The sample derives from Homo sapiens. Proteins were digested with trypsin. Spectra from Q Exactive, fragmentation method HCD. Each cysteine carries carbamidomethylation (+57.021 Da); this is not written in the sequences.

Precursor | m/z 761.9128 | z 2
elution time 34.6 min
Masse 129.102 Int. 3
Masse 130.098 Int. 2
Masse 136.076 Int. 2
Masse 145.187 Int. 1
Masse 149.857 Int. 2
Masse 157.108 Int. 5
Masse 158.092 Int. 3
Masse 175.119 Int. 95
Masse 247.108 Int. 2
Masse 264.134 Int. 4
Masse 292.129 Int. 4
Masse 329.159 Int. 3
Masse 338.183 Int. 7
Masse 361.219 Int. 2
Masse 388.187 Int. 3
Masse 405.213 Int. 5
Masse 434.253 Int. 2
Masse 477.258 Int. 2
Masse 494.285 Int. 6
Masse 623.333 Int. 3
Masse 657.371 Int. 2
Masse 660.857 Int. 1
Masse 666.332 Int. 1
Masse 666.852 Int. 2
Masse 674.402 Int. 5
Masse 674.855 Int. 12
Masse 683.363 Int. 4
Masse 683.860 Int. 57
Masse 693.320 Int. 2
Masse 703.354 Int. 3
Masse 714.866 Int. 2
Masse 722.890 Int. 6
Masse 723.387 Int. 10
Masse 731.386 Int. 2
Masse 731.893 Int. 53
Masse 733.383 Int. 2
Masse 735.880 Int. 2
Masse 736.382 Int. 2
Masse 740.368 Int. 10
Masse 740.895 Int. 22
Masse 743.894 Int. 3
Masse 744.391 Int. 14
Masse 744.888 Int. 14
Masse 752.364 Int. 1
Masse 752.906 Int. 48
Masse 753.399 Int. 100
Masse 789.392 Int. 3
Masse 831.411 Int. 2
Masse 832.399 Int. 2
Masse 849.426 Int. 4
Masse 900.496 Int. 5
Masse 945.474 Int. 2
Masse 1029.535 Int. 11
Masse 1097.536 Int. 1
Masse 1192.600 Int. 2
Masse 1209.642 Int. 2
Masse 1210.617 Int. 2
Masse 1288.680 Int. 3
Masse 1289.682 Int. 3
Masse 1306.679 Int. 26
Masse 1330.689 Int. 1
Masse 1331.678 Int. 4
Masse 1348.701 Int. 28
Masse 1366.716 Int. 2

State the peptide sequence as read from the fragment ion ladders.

Charge 2+ and m/z 761.9128 put the neutral mass of the precursor at 1521.811 Da.

With water plus a proton (19.018) as the starting point, the y ladder from the C-terminus reads:
y1 175.119: +156.101 = R
y3 494.285: +319.166 = tentatively R + Y, order unknown
y4 623.333: +129.048 = E
y5 752.364: +129.031 = perhaps E
y6 849.426: +97.062 = P
Whole peptide (MH+) minus the last y ion: 673.39 = a gap of unknown composition

b ladder, read from the N-terminal end, beginning with a proton (1.007):
b2 292.129: +291.122 = tentatively Q + Y, order unknown
b3 405.213: +113.084 = L/I
b5 674.402: +269.189 = tentatively L/I + R, order unknown
b7 900.496: +226.094 = tentatively E + P, order unknown
b8 1029.535: +129.039 = E
b9 1192.600: +163.065 = Y
b10 1348.701: +156.101 = R
The last b ion falls 156.11 short of MH+ minus water, which corresponds to R

From these steps alone: [291.122]L[269.189]P[129.031]EYRR. Read L as L or I.

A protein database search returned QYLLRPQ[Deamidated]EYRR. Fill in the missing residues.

291.122: QY, 291.122 by calculation
269.189: LR, 269.185 by calculation
129.031: Q[Deamidated], 129.043 by calculation
Peptide mass: 1521.805 Da (calculated).

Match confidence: 0.98
Fragment ions:
y1: 175.119
y3: 494.285
y4: 623.333
y5: 752.364
y6: 849.426
b2: 292.129
b3: 405.213
b5: 674.402
b7: 900.496
b8: 1029.535
b9: 1192.600
b10: 1348.701
b10^2: 674.855
y1-18: 157.108
y1-17: 158.092
y3-17: 477.258
y6-18: 831.411
y6-17: 832.399
b3-17: 388.187
b5-17: 657.371
b10-18: 1330.689
b10-17: 1331.678
a2: 264.134
p-18^2: 752.906
p-17^2: 753.399
imm(Y): 136.076